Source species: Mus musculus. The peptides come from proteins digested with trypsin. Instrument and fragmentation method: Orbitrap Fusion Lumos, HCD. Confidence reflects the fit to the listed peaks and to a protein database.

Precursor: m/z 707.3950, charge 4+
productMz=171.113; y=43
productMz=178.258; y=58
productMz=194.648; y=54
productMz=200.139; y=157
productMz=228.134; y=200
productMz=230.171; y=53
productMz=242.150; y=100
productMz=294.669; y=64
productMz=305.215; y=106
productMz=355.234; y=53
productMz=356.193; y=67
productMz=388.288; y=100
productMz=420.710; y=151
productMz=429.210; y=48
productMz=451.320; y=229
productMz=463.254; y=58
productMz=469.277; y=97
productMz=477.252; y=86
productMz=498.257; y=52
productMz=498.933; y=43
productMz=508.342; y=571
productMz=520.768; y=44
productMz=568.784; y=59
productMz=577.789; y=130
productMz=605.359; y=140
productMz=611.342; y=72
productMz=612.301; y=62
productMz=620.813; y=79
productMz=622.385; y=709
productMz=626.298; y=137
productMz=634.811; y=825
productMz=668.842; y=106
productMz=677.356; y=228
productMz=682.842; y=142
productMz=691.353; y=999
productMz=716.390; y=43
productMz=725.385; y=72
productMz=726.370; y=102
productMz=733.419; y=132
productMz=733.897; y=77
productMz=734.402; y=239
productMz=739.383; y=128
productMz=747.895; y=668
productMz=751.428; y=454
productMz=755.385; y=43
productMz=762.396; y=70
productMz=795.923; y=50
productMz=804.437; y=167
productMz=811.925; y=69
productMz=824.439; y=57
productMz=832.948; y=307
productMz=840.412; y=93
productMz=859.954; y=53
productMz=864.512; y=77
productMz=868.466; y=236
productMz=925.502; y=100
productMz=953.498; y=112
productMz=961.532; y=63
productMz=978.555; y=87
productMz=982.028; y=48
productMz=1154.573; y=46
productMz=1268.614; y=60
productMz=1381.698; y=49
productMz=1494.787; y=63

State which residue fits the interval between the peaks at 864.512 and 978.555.
Gap: 114.043 | Match: asparagine (N) | Residue mass: 114.043

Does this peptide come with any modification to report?
Yes. To report: a TMTpro tag on K23.

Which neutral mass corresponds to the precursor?
First m/z − 1.00728, then × 4: 2825.551 Da.

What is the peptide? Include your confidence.
FRGHLDNISNNLLIGAINIENGK[TMTpro]
Certainty: 99%

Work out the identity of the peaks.
451.320 (y1); 508.342 (y2); 622.385 (y3); 751.428 (y4); 864.512 (y5); 978.555 (y6); 498.257 (b4); 611.342 (b5); 726.370 (b6); 840.412 (b7); 420.710 (b7 2+); 953.498 (b8); 477.252 (b8 2+); 520.768 (b9 2+); 1154.573 (b10); 577.789 (b10 2+); 1268.614 (b11); 634.811 (b11 2+); 1381.698 (b12); 691.353 (b12 2+); 1494.787 (b13); 747.895 (b13 2+); 498.933 (b13 3+); 804.437 (b14 2+); 832.948 (b15 2+); 868.466 (b16 2+); 982.028 (b18 2+); 605.359 (y3-NH3); 733.419 (y4-H2O); 734.402 (y4-NH3); 961.532 (y6-NH3); 568.784 (b10-H2O 2+); 626.298 (b11-NH3 2+); 682.842 (b12-NH3 2+); 739.383 (b13-NH3 2+); 795.923 (b14-NH3 2+); 824.439 (b15-NH3 2+); 859.954 (b16-NH3 2+); 925.502 (a8); 171.113 (internal-IG); 200.139 (internal-NI-CO); 228.134 (internal-NI); 242.150 (internal-IGA); 355.234 (internal-LIGA); 356.193 (internal-GAIN); 429.210 (internal-NISN); 305.215 (cleaved tag)